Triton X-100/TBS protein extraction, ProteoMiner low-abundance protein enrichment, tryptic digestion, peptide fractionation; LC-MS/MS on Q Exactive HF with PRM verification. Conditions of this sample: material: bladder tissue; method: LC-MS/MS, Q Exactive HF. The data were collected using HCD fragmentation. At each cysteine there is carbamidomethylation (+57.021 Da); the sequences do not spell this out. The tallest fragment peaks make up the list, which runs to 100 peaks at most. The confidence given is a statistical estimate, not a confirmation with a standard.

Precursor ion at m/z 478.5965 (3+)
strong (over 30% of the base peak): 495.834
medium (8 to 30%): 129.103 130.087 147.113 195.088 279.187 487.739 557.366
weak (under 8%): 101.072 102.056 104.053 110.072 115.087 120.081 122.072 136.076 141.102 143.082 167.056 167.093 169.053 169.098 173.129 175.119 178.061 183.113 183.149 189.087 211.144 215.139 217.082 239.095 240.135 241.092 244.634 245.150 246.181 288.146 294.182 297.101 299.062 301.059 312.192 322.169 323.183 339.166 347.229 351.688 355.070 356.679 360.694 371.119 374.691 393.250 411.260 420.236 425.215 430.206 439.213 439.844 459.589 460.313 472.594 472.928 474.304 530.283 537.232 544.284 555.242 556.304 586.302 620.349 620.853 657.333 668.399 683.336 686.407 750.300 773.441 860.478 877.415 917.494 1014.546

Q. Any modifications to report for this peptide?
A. No, nothing to report.

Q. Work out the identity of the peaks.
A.
y1 +K: 147.113
y2 +V: 246.181
y3 +T: 347.229
y4 +I: 460.313
y5 +P: 557.366
y5^2+: 279.187
y6 +E: 686.407
y7 +S: 773.441
y8 +S: 860.478
y9 +G: 917.494
y10 +P: 1014.546
y11^2+ +P: 556.304
y12^2+ +K: 620.349
y13^3+ +H: 459.589
b2 +GH: 195.088
b3 +K: 323.183
b4 +P: 420.236
b8^2+: 374.691
b9 +E: 877.415
b9^2+: 439.213
b10^2+ +P: 487.739
b11^2+ +I: 544.284
y1-H2O: 129.103
y1-NH3: 130.087
y6-H2O: 668.399
b7-H2O^2+: 322.169
b9-H2O^2+: 430.206
a2: 167.093
precursor-H2O^3+: 472.594
int PIT-H2O: 294.182
int PIT: 312.192
int PPGS: 339.166
int PITV: 411.260
int PPGSSE: 555.242
imm. E: 102.056
imm. H: 110.072
y12^2+ isotope: 620.853

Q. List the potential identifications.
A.
* GHKPPGSSEPITVK (prob. 99%)